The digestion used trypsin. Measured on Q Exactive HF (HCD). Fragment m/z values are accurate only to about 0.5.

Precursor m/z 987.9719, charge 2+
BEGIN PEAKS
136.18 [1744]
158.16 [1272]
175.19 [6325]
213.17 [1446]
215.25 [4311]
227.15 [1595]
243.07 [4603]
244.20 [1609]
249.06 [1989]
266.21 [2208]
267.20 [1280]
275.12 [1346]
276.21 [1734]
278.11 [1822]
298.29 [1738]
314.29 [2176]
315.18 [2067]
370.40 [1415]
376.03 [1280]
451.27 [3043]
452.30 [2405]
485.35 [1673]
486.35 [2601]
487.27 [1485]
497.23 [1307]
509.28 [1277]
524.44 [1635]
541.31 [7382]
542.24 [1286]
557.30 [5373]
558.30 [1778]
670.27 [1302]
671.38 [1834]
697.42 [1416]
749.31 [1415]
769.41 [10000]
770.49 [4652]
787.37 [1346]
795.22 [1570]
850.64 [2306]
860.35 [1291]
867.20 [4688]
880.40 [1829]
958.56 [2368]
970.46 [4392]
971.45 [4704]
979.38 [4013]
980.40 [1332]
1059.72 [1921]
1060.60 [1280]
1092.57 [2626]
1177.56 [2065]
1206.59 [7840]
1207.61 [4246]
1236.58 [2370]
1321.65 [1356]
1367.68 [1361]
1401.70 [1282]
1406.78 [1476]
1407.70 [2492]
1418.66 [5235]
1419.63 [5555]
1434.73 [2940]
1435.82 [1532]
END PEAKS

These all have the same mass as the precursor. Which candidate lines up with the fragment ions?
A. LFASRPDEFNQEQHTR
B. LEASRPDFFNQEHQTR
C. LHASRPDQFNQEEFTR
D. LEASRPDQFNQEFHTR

The answer is B.

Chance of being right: 0.99
Annotation:
769.41 b7
1206.59 y9
541.31 y4
175.19 y1
1419.63 y11 isotope
557.30 b5
1418.66 y11
867.20 y14^2+
770.49 b7 isotope
243.07 b2
215.25 a2
1207.61 y9 isotope
979.38 precursor-18^2+
1434.73 b12
850.64 b14^2+
314.29 b3
1177.56 b10
558.30 b5 isotope
276.21 y2
1435.82 b12 isotope
1321.65 y10
670.27 y5
542.24 y4 isotope
158.16 y1-17